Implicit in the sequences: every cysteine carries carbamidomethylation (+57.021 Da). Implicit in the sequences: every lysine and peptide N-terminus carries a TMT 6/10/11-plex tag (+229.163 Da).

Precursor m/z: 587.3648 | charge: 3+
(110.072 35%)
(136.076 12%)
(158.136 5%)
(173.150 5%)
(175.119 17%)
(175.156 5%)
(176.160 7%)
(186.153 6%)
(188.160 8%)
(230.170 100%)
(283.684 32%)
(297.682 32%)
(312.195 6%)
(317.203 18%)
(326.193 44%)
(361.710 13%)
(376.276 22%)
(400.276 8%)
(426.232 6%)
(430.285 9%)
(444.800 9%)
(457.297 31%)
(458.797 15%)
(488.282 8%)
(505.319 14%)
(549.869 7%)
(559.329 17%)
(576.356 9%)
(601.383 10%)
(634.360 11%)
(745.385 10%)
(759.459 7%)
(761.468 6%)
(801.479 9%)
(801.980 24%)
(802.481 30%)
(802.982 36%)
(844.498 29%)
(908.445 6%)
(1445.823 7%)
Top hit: SIEKPIEEK, 99%
Molecular formula: C71[13C]12H141N14[15N]3O23
Share of listed intensity explained: 36%
Backbone bonds with an ion: 7 of 8
Source protein: ESF1 homolog (Esf1, Q3V1V3)
Measured neutral mass: 1759.073 Da
Order taken from the database: P5-I6
What each peak is: 230.170 is intact tag, 844.498 is y5, 376.276 is y1, 317.203 is b1, 559.329 is b3, 458.797 is b4++, 505.319 is y2, 634.360 is y3, 601.383 is y6++, 430.285 is b2
Probably co-isolated: IGGHGAEYGAEALER, charge 3, m/z 586.97; its peaks: 175.119 is y1, 400.276 is b2, 457.297 is b3, 488.282 is y4, 745.385 is y7, 908.445 is y8

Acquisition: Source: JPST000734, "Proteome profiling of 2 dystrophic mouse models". The sample under study is from Mus musculus. Experimental condition: strain: C57BL/6 background; material: tibialis anterior muscle; health: mixed: healthy and Duchenne muscular dystrophy models; multiplexed genotypes: wild type, mdx, mdx52 (3 mice each); fraction: IEF fraction 72. Proteins were proteolysed with trypsin. Mass spectrometer Q Exactive, fragmentation HCD.